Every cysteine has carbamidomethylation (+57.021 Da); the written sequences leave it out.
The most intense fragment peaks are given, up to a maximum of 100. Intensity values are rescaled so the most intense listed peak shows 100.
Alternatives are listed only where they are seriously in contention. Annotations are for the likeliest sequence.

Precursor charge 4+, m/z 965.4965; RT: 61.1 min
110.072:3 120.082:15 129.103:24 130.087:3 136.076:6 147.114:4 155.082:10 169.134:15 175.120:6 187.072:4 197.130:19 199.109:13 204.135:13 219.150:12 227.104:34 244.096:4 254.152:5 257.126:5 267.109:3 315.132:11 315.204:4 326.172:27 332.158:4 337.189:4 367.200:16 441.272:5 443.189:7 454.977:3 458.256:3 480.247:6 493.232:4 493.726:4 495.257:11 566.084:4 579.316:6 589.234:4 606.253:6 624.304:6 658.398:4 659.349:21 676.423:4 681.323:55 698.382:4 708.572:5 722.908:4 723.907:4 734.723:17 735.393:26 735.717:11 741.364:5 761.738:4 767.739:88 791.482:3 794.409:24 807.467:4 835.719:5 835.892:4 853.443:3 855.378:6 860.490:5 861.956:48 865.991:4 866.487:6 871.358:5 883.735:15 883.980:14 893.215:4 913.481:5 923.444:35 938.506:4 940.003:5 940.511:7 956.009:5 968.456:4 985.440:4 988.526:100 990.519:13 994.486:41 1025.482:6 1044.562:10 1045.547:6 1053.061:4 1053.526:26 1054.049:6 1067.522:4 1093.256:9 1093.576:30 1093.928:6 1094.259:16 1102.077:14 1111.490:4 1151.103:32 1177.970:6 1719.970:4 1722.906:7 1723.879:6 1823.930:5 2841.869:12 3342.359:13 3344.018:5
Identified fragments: [(175.120, "y1"), (676.423, "y5"), (807.467, "y6"), (938.506, "y7"), (1053.526, "y8"), (698.382, "y11++"), (1722.906, "y14"), (861.956, "y14++"), (940.003, "y16++"), (988.526, "y17++"), (659.349, "y17+++"), (1053.061, "y18++"), (734.723, "y19+++"), (1151.103, "y20++"), (767.739, "y20+++"), (267.109, "b2"), (853.443, "y14-NH3++"), (254.152, "int PGV"), (326.172, "int VPE"), (480.247, "int PEPGV"), (493.232, "int TYLD"), (110.072, "immonium H"), (120.082, "immonium F"), (136.076, "immonium Y"), (940.511, "y16++ iso1")]
Best candidate: EHVDQDLTTYLDKVPEPGVPTETIKDMMFQLLR 90%
PTMs: none
Molecular formula: C171H272N42O55S2
Error: +9.0 ppm
Backbone bonds with an ion: 13 of 32
Protein: Cyclin-dependent kinase 6 (CDK6, Q00534)
Location: 99-131
Protein's organism: Homo sapiens
Order taken from the database: E1-H2, V3-K13, G18-V19, P20-E22, T23-K25, F29-L32

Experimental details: The analysed material came from Homo sapiens. How were the ions fragmented? By HCD.